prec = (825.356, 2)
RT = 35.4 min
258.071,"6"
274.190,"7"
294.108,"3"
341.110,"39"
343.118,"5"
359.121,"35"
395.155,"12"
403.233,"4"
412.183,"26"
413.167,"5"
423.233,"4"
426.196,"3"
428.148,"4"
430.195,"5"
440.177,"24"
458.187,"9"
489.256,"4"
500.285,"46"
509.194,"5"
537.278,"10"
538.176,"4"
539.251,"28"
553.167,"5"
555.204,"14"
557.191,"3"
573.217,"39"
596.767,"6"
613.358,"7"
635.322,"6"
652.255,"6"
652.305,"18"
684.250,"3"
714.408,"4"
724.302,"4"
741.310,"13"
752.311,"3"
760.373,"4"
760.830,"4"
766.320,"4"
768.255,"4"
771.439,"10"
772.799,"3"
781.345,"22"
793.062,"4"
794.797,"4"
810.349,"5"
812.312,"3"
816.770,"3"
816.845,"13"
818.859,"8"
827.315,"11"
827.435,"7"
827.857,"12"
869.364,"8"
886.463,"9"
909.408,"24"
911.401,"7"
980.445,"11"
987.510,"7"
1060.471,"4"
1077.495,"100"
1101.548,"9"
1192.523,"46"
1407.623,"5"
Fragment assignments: 423.233 [y3 +FTR] | 537.278 [y4 +N] | 652.305 [y5 +D] | 781.345 [y6 +E] | 909.408 [y7 +Q] | 980.445 [y8 +A] | 1077.495 [y9 +P] | 539.251 [y9^2] | 1192.523 [y10 +D] | 596.767 [y10^2] | 760.830 [y13^2 +NDV] | 359.121 [b3 +END] | 458.187 [b4 +V] | 573.217 [b5 +D] | 741.310 [b7 +PA] | 869.364 [b8 +Q] | 1060.471 [y9-NH3] | 752.311 [y13-NH3^2] | 341.110 [b3-H2O] | 440.177 [b4-H2O] | 555.204 [b5-H2O] | 652.255 [b6-H2O] | 430.195 [a4] | 816.845 [precursor-NH3^2] | 412.183 [int DPAQ] | 426.196 [int PAQE]
Candidate peptides:
1. ENDVDPAQEDNFTR (near certain)
Chemical formula: C67H100N20O29
Share of listed intensity explained: 67%
Cleavages seen: 10 of 13
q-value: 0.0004

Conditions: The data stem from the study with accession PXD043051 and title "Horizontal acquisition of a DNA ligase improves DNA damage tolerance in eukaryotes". Taxonomy: Adineta vaga. Sample details: material: whole animal soluble protein extract. For digestion, trypsin was used. The mass spectrometer used for acquisition was timsTOF Pro.